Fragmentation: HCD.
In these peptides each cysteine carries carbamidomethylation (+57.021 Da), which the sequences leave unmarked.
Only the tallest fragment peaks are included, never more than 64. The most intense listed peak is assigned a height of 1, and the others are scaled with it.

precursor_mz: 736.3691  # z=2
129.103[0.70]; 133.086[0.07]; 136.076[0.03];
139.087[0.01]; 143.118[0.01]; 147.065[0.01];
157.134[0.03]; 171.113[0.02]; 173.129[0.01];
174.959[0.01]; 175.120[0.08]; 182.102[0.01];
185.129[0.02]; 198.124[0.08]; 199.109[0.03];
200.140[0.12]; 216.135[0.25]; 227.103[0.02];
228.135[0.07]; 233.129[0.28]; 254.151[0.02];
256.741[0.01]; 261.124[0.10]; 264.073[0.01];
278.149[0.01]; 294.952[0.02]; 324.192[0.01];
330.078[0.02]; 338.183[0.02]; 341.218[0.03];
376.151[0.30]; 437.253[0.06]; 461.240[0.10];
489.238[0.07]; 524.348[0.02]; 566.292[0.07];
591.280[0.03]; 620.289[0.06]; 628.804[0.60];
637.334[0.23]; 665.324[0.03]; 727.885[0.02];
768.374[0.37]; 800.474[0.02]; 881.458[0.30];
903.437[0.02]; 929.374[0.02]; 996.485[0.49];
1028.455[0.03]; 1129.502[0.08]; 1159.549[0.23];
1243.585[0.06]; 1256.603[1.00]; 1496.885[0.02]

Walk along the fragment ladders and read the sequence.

The precursor at m/z 736.3691 with charge 2+ has a neutral mass of 1470.724 Da.

y series, C-terminal end first, starting from the mass of water plus a proton (19.018):
y1 175.120: +156.102 = R
y2 338.183: +163.063 = Y
y3 437.253: +99.070 = V
y4 566.292: +129.039 = E
y5 637.334: +71.042 = A
y6 768.374: +131.040 = M
y7 881.458: +113.084 = L/I
y8 996.485: +115.027 = D
y9 1159.549: +163.064 = Y
y10 1256.603: +97.054 = P
How far from the last y ion to MH+? 215.13 = perhaps K + S (order unknown)

Beginning at a proton (1.007), read the b ions from the N-terminus:
b2 216.135: +215.128 = perhaps K + S (order unknown)
b? 591.280: +375.145 = residues not identified by this step

Putting the steps together: [gap 215.128]PYDLMAEVYR. This is not a full sequence. Each L may be isoleucine.

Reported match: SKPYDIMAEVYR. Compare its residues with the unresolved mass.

215.128 = SK (calculated 215.127)
Total: 1470.718 Da calculated, 1470.724 Da from the precursor.

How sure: 99%
Annotated peaks: 175.12 (y1+), 338.18 (y2+), 437.25 (y3+), 566.29 (y4+), 637.33 (y5+), 768.37 (y6+), 881.46 (y7+), 996.49 (y8+), 1159.55 (y9+), 1256.60 (y10+), 628.80 (y10++), 216.14 (b2+), 591.28 (b5+), 620.29 (y10-NH3++), 198.12 (b2-H2O+), 199.11 (b2-NH3+), 233.13 (int PY-CO), 261.12 (int PY), 376.15 (int PYD), 489.24 (int PYDI), 136.08 (Imm-Y)